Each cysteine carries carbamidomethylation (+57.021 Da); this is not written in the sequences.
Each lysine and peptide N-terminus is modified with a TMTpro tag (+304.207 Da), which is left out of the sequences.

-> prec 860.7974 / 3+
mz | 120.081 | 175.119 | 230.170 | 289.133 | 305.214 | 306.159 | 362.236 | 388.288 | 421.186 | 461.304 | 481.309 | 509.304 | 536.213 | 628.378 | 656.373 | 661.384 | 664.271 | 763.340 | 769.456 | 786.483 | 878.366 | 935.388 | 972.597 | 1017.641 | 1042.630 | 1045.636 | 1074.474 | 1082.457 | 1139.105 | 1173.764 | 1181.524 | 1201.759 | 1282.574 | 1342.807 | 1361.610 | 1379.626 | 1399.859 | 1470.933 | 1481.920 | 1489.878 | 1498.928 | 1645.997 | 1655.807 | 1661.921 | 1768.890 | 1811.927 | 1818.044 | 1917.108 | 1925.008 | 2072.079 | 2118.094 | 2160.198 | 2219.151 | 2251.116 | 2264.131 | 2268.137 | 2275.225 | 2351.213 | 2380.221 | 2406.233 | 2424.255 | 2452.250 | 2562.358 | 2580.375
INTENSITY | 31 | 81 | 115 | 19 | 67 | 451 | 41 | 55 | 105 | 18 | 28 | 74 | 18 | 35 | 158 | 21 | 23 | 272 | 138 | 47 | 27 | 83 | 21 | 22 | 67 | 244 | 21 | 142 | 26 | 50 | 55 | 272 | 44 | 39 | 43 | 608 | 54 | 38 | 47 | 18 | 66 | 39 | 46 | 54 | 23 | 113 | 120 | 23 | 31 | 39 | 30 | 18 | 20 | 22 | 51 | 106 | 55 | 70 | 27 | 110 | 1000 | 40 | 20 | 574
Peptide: GFFIKPTVFGN[Deamidated]VQDDMR
Estimated confidence: 99%
Molecular formula: C106[13C]14H184N24[15N]4O32S
Calculated mass: 2579.3703 Da
Precursor error: +0.0 ppm
Explained intensity: 63%
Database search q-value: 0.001
Precursor neutral mass: 2579.370 Da
Fragment annotation:
120.081,imm F
175.119,y1
289.133,y2-17
305.214,intact tag
306.159,y2
362.236,b1
421.186,y3
481.309,a2
509.304,b2
536.213,y4
628.378,a3
656.373,b3
664.271,y5
763.340,y6
769.456,b4
878.366,y7
935.388,y8
1082.457,y9
1173.764,a5
1181.524,y10
1201.759,b5
1282.574,y11
1361.610,y12-18
1379.626,y12
1399.859,b7
1470.933,a8
1498.928,b8
1645.997,b9
1811.927,y13
1818.044,b11
1917.108,b12
1925.008,y14
2072.079,y15
2160.198,b14
2219.151,y16
2275.225,b15
2580.375,p

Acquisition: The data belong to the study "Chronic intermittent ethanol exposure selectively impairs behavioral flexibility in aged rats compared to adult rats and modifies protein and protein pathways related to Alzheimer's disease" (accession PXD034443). The sample analysed here came from Rattus norvegicus. Sample details: material: hippocampus; time: aged (70 weeks old at start); tmt mix: ethanol gavage and water gavage rats; fraction: 18. Proteins were cut into peptides with trypsin. Which instrument? Q Exactive HF.